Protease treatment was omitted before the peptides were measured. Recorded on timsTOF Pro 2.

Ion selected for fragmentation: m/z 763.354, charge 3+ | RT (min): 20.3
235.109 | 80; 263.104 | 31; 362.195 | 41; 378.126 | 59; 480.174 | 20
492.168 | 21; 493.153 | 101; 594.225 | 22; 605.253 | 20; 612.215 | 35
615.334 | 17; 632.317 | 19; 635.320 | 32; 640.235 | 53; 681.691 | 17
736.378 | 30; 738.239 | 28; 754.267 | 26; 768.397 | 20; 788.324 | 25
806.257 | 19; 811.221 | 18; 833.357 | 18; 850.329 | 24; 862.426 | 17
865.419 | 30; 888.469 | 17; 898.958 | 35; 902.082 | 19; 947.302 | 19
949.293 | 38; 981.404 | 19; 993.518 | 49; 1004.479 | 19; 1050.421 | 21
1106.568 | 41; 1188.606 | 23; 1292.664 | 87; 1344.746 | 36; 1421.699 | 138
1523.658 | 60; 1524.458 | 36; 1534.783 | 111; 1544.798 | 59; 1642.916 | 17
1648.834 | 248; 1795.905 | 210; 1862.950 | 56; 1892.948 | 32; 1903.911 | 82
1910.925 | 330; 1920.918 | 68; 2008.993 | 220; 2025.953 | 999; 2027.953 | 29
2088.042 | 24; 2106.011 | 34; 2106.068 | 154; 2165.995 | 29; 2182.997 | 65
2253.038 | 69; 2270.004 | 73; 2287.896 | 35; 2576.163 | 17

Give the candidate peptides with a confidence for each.
* DFDDFNLEDALKETSSVKQS: confident

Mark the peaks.
a2 at 235.109 | b2 at 263.104 | y3 at 362.195 | b3 at 378.126 | internal-DDFN at 492.168 | b4 at 493.153 | y6 at 635.320 | y7 at 736.378 | b6 at 754.267 | b7-NH3 at 850.329 | y8 at 865.419 | y9 at 993.518 | y18-H2O^2 at 1004.479 | y12 at 1292.664 | y13 at 1421.699 | y14 at 1534.783 | y15 at 1648.834 | y16 at 1795.905 | y17 at 1910.925 | y18 at 2025.953 | b19-NH3 at 2165.995 | b19 at 2182.997

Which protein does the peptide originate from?
CD99 antigen-like protein 2 (Cd99l2, Q8R1R5), residues 26 to 45.

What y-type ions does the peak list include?
y3, y6, y7, y8, y9, y12, y13, y14, y15, y16, y17 and y18.